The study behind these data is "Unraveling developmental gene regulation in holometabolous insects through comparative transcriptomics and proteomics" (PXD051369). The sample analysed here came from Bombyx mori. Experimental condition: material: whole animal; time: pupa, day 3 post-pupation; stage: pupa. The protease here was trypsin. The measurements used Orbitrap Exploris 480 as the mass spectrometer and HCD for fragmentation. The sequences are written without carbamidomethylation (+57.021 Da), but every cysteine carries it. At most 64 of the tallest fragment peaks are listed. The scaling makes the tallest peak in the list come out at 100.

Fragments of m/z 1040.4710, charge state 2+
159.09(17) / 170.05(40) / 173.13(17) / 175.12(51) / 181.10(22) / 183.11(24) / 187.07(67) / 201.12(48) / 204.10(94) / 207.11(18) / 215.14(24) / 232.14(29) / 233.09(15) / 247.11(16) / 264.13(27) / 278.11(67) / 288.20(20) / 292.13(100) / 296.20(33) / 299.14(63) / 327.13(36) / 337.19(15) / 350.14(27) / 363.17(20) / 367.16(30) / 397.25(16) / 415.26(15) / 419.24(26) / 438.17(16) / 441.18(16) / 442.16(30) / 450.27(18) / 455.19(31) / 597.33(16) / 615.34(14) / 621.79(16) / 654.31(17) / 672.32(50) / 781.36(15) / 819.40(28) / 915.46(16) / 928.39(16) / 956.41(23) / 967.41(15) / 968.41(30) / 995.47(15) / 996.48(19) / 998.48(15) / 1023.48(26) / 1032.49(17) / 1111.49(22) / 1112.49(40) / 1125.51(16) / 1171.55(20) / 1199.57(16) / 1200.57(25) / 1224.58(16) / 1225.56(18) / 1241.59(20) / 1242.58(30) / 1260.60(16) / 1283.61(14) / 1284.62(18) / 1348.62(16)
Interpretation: VTITAENWDGTAYQYYNA, fairly confident, 90%
Modified residues: none
Calculated monoisotopic mass: 2078.9222 Da
Mass error: +2.5 ppm
Explained intensity: 32%
Cleavages seen: 6 of 17
From protein: Cytosolic fatty-acid binding proteins domain-containing protein (101743891, A0A8R2APJ8)
Position in protein: 115-132
Taxon: Bombyx mori
Measured neutral mass: 2078.927 Da
Labelled peaks:
mz,ion
159.09,W immonium
173.13,a2
183.11,b2-H2O
187.07,y2-NH3
201.12,b2
204.10,y2
296.20,b3-H2O
350.14,y3-NH3
363.17,internal AYQ
367.16,y3
397.25,b4-H2O
415.26,b4
441.18,internal YYN
455.19,internal YQY
597.33,b6-H2O
615.34,b6
915.46,b8
1241.59,b12-H2O
1242.58,b12-NH3